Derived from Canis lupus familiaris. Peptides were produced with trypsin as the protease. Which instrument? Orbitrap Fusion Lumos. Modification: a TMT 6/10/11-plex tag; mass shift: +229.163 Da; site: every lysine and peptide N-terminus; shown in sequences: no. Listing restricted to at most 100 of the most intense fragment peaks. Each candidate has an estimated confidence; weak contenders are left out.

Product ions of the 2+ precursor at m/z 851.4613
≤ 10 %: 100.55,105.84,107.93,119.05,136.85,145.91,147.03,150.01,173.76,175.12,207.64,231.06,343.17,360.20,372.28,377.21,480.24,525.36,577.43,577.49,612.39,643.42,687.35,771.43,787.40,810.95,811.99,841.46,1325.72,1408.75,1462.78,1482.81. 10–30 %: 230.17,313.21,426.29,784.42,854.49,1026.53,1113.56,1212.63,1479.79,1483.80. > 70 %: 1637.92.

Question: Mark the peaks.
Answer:
y1 +R	175.12
y3 +NA	360.20
y7	784.42
y8 +G	841.46
y10 +GQ	1026.53
y11 +S	1113.56
y12 +V	1212.63
y13 +L	1325.72
b1 +M[Oxidation]	377.21
y3-NH3	343.17
b2-CH4SO	426.29
b3-CH4SO	525.36
b4-CH4SO	612.39
b7-CH4SO	854.49
tag ion	230.17

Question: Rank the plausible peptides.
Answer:
#1 M[Oxidation]LVSGQGPVVENAR (firm)

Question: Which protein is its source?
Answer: Haloacid dehalogenase-like hydrolase domain-containing 5 (HDHD5, A0A8I3QB28), residues 231 to 244 (other genes whose proteins hold it: 2).

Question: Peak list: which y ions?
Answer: y1, y3, y7, y8, y10, y11, y12 and y13.

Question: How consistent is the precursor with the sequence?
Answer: The theoretical m/z is 851.4614, which gives an error of -0.1 ppm.

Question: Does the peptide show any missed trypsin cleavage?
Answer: No missed sites.